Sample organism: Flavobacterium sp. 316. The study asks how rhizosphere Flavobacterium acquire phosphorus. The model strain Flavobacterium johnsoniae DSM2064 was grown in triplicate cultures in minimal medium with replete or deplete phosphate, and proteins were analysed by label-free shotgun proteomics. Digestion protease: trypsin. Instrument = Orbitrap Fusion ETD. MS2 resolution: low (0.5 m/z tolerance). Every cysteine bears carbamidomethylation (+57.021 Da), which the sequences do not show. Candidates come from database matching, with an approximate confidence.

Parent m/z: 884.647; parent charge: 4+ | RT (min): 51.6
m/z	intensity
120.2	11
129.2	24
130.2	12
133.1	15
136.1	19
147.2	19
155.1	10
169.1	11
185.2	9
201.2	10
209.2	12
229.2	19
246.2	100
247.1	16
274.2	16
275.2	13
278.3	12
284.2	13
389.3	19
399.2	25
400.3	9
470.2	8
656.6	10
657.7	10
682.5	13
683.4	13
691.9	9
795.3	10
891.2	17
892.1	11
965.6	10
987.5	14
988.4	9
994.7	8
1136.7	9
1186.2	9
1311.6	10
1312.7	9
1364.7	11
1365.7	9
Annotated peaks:
imm F: 120.2
y1-H2O: 129.2
a1: 133.1
imm Y: 136.1
y1: 147.2
a2: 246.2
b2: 274.2
y2: 278.3
b3: 389.3
y11(2+): 656.6
y12(2+): 691.9
y15(2+): 891.2
y8: 987.5
y8+i: 988.4
y11: 1311.6
y11+i: 1312.7
Plausible peptides:
1) CLDTYADFEHM(+15.99)EGGIPWDAPVKGNFYDLMK (prob. 90%)
Molecular formula: C159H227N37O49S3 | Monoisotopic mass: 3534.5571 Da | Backbone bonds with an ion: 8 of 29 | Neutral mass: 3534.559 Da